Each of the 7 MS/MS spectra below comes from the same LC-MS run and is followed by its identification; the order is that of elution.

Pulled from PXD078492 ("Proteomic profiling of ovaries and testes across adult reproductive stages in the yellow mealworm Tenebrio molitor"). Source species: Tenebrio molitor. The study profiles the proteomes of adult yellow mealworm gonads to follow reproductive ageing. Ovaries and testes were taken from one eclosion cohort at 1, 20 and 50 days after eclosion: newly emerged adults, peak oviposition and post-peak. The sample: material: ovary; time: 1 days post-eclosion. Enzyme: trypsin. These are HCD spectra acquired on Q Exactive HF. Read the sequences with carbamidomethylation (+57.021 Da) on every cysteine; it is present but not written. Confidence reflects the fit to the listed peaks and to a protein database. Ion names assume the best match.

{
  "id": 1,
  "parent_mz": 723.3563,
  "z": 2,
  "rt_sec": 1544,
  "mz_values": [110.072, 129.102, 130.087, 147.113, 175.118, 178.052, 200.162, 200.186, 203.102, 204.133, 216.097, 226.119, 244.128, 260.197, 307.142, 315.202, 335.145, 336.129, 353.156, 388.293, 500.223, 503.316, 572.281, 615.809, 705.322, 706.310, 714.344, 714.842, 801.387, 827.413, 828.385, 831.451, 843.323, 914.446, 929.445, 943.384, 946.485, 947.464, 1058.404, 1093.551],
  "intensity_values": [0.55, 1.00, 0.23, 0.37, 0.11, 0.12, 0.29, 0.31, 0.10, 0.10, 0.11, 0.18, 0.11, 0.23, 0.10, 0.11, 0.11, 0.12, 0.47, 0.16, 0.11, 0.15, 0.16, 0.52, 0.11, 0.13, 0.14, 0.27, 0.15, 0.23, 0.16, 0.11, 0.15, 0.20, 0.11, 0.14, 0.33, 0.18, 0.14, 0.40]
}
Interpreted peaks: 147.113 [y1 +K] | 260.197 [y2 +I] | 388.293 [y3 +K] | 503.316 [y4 +D] | 831.451 [y7 +NVD] | 946.485 [y8 +D] | 1093.551 [y9 +F] | 615.809 [y10^2 +H] | 216.097 [b2 +TN] | 353.156 [b3 +H] | 500.223 [b4 +F] | 943.384 [b8] | 1058.404 [b9 +D] | 129.102 [y1-H2O] | 130.087 [y1-NH3] | 929.445 [y8-NH3] | 335.145 [b3-H2O] | 336.129 [b3-NH3] | 714.344 [precursor-H2O^2] | 714.842 [precursor-NH3^2] | 244.128 [int(DK)] | 110.072 [Imm-H]
Leading candidate: TNHFDNVDDKIK (0.99)
Modifications: none; Residues the ladder does not order: T1-N2, N6-D8

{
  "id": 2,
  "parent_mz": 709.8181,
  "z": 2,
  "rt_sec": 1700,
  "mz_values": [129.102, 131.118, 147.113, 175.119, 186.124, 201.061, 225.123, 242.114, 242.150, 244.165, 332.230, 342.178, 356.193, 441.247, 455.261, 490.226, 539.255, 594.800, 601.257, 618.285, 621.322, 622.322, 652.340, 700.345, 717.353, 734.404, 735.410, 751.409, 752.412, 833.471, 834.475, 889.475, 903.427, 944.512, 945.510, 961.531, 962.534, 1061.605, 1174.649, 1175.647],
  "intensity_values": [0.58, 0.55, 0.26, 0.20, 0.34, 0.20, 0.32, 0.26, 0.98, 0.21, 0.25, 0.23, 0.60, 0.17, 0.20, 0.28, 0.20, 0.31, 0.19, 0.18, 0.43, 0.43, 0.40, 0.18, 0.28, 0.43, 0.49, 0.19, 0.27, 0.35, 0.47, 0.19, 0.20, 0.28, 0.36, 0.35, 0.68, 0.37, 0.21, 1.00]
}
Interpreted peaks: 147.113 [y1 +K] | 490.226 [y5] | 618.285 [y6 +Q] | 717.353 [y7 +V] | 903.427 [y8 +W] | 129.102 [y1-H2O] | 186.124 [y2-H2O] | 601.257 [y6-NH3]
Leading candidate: ASNGDAWVQGNDGK (0.90)
Modifications: none; Species: Tenebrio molitor; Residues the ladder does not order: A1-A6, G10-G13
Further peaks fit a co-eluting peptide: LQNVQVISSDGKK (2+), giving 242.150 [b2] | 332.230 [y3] | 356.193 [b3] | 455.261 [b4] | 621.322 [y6] | 734.404 [y7] | 833.471 [y8] | 961.531 [y9] | 1174.649 [y11]

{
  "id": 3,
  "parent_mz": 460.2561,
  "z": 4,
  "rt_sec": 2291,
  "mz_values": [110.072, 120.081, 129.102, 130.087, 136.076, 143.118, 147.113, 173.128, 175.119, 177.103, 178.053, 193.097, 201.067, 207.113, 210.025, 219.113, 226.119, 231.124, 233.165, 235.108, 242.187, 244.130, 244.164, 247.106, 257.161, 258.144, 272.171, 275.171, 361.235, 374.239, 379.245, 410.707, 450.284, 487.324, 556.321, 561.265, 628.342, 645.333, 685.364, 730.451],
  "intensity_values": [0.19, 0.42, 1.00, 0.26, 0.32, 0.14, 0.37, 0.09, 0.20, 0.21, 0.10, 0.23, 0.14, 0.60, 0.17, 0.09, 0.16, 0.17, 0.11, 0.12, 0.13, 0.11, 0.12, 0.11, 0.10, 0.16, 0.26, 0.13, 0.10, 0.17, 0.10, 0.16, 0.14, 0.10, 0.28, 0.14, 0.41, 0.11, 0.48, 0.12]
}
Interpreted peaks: 147.113 [y1 +K] | 275.171 [y2 +Q] | 374.239 [y3 +V] | 487.324 [y4 +I] | 244.164 [y4^2] | 730.451 [y6 +DK] | 645.333 [y11^2] | 242.187 [b2 +LK] | 379.245 [b3 +H] | 129.102 [y1-H2O] | 130.087 [y1-NH3] | 257.161 [y2-H2O] | 258.144 [y2-NH3] | 361.235 [b3-H2O] | 110.072 [Imm-H]
Leading candidate: LKHVASDEEVDKIVQK (0.99)
Modifications: none; Residues the ladder does not order: L1-K2, V4-A5, S6-V10, D11-K12

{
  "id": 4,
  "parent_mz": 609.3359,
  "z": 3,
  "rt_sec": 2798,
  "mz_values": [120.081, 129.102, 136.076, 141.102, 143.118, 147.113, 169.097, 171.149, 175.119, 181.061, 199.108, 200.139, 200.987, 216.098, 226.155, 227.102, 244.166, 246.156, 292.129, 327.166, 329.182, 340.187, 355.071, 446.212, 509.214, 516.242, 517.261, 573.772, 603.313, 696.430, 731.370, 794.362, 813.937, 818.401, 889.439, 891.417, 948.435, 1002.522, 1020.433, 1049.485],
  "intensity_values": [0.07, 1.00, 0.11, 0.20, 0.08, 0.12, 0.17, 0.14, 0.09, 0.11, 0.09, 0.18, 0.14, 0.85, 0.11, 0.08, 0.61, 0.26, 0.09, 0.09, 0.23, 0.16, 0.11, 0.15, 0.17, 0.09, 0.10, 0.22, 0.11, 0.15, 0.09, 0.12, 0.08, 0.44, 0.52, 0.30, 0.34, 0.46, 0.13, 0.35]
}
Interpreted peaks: 147.113 [y1 +K] | 244.166 [y2 +P] | 696.430 [y6] | 813.937 [y14^2] | 200.139 [b2 +AK] | 129.102 [y1-H2O] | 226.155 [y2-H2O]
Leading candidate: AKIDEETNKTPEIIPK (0.90)
Modifications: none; Species: Tenebrio molitor; Residues the ladder does not order: A1-K2, I3-T10, P11-I14
Further peaks fit a co-eluting peptide: APTGPWVCSSR (2+), giving 169.097 [b2] | 175.119 [y1] | 327.166 [b4] | 509.214 [y4] | 794.362 [y6] | 891.417 [y7] | 948.435 [y8] | 1049.485 [y9]

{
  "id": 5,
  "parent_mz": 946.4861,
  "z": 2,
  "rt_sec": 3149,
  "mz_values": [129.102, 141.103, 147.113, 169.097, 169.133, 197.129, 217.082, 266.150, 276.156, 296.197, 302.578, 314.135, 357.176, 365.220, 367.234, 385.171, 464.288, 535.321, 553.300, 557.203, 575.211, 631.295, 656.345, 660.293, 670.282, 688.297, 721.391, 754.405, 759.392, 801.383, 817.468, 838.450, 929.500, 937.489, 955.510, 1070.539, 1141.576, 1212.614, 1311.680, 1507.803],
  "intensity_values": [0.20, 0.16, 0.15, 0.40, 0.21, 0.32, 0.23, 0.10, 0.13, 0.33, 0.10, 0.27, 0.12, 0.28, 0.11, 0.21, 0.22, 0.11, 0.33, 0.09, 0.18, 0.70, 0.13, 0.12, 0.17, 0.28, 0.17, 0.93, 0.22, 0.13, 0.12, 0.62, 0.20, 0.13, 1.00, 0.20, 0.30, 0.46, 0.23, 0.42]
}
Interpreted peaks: 147.113 [y1 +K] | 276.156 [y2 +E] | 631.295 [y5 +PEE] | 759.392 [y6 +K] | 955.510 [y8 +PV] | 1070.539 [y9 +D] | 1141.576 [y10 +A] | 1212.614 [y11 +A] | 1311.680 [y12 +V] | 656.345 [y12^2] | 1507.803 [y14 +PV] | 754.405 [y14^2] | 838.450 [y16^2 +PA] | 217.082 [b2 +SE] | 314.135 [b3 +P] | 385.171 [b4 +A] | 129.102 [y1-H2O] | 357.176 [a4] | 937.489 [precursor-H2O^2] | 141.103 [int(PA-CO)] | 169.097 [int(PA)] | 169.133 [int(PV-CO)] | 197.129 [int(PV)] | 266.150 [int(PAP)] | 296.197 [int(PVV)] | 365.220 [int(PAPV)] | 367.234 [int(APVV)] | 464.288 [int(PAPVV)] | 535.321 [int(PAPVVA)] | 553.300 [int(PVVAAD)]
Leading candidate: SEPAPVVAADPVKPEEEK (0.99)
Modifications: none; Species: Tenebrio molitor; Residues the ladder does not order: S1-E2, P5-V6, P11-V12, P14-E16

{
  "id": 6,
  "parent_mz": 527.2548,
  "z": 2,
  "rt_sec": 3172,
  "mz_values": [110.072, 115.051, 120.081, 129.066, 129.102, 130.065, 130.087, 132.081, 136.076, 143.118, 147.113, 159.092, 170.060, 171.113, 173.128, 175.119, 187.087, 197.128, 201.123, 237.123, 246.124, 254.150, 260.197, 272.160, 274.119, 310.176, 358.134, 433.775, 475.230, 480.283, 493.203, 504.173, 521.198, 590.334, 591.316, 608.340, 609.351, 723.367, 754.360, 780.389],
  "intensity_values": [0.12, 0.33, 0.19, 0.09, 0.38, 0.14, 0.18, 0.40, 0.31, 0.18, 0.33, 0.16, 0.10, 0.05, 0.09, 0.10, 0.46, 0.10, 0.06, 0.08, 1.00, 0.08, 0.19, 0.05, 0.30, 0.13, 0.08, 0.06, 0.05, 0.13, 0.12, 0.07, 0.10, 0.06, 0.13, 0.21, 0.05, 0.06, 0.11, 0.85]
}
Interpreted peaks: 147.113 [y1 +K] | 260.197 [y2 +I] | 480.283 [y4 +GY] | 608.340 [y5 +Q] | 723.367 [y6 +D] | 780.389 [y7 +G] | 274.119 [b2 +SW] | 129.102 [y1-H2O] | 130.087 [y1-NH3] | 591.316 [y5-NH3] | 246.124 [a2] | 358.134 [int(GDQG)] | 136.076 [Imm-Y] | 159.092 [Imm-W]
Leading candidate: SWGDQGYIK (0.99)
Modifications: none; Residues the ladder does not order: S1-W2, G6-Y7

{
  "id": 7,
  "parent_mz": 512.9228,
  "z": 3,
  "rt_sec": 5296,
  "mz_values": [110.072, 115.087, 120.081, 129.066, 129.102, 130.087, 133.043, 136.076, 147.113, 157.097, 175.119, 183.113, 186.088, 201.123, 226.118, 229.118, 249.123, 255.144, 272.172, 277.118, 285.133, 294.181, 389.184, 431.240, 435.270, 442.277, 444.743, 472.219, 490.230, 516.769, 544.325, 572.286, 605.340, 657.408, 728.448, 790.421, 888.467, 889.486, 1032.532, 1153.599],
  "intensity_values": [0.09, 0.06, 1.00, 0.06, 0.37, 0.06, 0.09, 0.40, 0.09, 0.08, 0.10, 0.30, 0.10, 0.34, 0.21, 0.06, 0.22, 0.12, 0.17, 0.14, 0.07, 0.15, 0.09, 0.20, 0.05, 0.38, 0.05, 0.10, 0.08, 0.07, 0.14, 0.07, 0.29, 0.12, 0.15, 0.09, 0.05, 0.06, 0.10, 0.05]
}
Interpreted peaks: 147.113 [y1 +K] | 294.181 [y2 +F] | 431.240 [y3 +H] | 544.325 [y4 +L] | 657.408 [y5 +L] | 728.448 [y6 +A] | 444.743 [y7^2 +C] | 1032.532 [y9 +GS] | 516.769 [y9^2] | 229.118 [b2 +EV] | 129.102 [y1-H2O] | 130.087 [y1-NH3] | 572.286 [y10-H2O^2] | 201.123 [a2] | 249.123 [int(FE-CO)] | 277.118 [int(FE)] | 285.133 [int(HF)] | 435.270 [int(ALLH)] | 110.072 [Imm-H] | 120.081 [Imm-F] | 133.043 [Imm-C(cam)]
Leading candidate: EVFEGSCALLHFK (0.99)
Modifications: only the fixed ones; Species: Tenebrio molitor; Residues the ladder does not order: E1-V2, F3-E4, G5-S6
Further peaks fit a co-eluting peptide: GVPQYTVGQYGIPR (3+), giving 157.097 [b2] | 175.119 [y1] | 272.172 [y2] | 442.277 [y4] | 605.340 [y5] | 790.421 [y7] | 889.486 [y8] | 1153.599 [y10]